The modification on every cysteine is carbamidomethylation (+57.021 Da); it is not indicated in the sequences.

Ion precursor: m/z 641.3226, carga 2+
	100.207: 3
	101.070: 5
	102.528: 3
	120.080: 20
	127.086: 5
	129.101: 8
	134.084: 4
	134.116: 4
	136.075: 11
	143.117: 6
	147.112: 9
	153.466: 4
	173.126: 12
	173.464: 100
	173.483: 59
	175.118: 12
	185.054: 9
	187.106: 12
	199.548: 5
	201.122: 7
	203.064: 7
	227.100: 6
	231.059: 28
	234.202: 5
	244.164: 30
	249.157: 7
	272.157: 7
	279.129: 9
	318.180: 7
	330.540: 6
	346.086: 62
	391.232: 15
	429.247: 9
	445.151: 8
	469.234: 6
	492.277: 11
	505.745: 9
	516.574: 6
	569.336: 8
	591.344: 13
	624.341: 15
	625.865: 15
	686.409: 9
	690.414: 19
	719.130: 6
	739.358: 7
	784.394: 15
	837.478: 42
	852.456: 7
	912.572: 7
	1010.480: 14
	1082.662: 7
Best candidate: DDDVFVVTFPK
Probability correct: 0.99
Could also be: none
Modified residues: none
Chemical formula: C60H88N12O19
Calculated monoisotopic mass: 1280.6289 Da
Bond coverage: 9 of 10
Source protein: Amine sulfotransferase (H4Q32_000463, A0ABQ8LIF9)
Neutral mass: 1280.631 Da
Peaks accounted for:
147.112: y1 +K
244.164: y2 +P
391.232: y3 +F
492.277: y4 +T
591.344: y5 +V
690.414: y6 +V
837.478: y7 +F
231.059: b2 +DD
346.086: b3 +D
445.151: b4 +V
129.101: y1-H2O
203.064: a2
120.080: immonium F

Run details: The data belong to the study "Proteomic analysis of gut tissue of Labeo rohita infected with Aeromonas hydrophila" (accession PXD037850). Species of origin: Labeo rohita. Proteolysis was carried out with trypsin. The peptide ions were fragmented by HCD; the mass spectrometer was Orbitrap Fusion.